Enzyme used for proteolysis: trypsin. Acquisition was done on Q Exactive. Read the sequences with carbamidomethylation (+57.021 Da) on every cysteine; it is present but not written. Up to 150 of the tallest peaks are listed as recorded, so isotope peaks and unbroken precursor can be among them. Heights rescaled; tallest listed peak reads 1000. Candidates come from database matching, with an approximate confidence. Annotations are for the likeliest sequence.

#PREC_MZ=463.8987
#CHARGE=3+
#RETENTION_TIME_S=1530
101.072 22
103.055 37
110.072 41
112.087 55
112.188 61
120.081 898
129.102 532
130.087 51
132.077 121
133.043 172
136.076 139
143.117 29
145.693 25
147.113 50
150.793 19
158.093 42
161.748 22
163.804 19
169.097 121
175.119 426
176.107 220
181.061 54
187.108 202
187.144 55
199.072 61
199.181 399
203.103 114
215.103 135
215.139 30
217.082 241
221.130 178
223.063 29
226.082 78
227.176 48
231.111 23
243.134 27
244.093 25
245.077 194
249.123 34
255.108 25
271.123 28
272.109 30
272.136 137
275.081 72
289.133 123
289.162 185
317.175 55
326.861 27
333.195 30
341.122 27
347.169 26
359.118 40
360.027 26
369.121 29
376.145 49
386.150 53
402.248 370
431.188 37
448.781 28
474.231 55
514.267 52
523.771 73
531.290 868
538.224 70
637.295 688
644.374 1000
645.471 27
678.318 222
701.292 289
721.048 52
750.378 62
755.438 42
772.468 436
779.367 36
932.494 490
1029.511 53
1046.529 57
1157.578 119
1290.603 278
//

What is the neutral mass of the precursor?
The value is 1388.674 Da, the product of (m/z − 1.00728) and 3.

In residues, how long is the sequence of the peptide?
11 residues.

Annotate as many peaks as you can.
m/z 175.119: y1
m/z 289.162: y2
m/z 402.248: y3
m/z 531.290: y4
m/z 644.374: y5
m/z 772.468: y6
m/z 932.494: y7
m/z 1046.529: y8
m/z 523.771: y8²⁺
m/z 1290.603: y10
m/z 215.103: b2
m/z 158.093: y1-NH3
m/z 272.136: y2-NH3
m/z 514.267: y4-NH3
m/z 755.438: y6-NH3
m/z 1029.511: y8-NH3
m/z 1157.578: y9-H2O
m/z 637.295: y10-NH3²⁺
m/z 187.108: a2
m/z 215.139: internal-IE-CO
m/z 217.082: internal-DE-CO
m/z 226.082: internal-EN-H2O
m/z 243.134: internal-IE
m/z 244.093: internal-EN
m/z 245.077: internal-DE
m/z 275.081: internal-NC
m/z 289.133: internal-CK
m/z 359.118: internal-DEN
m/z 112.087: imm R-NH3
m/z 133.043: imm C(cam)

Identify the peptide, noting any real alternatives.
1) VDENCKIEINR (prob. 99%)

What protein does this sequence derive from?
Sec translocon accessory complex subunit YajC (yajC, S6A4V4, Treponema pedis), residues 79 to 89.

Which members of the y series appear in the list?
y1, y2, y3, y4, y5, y6, y7, y8 and y10.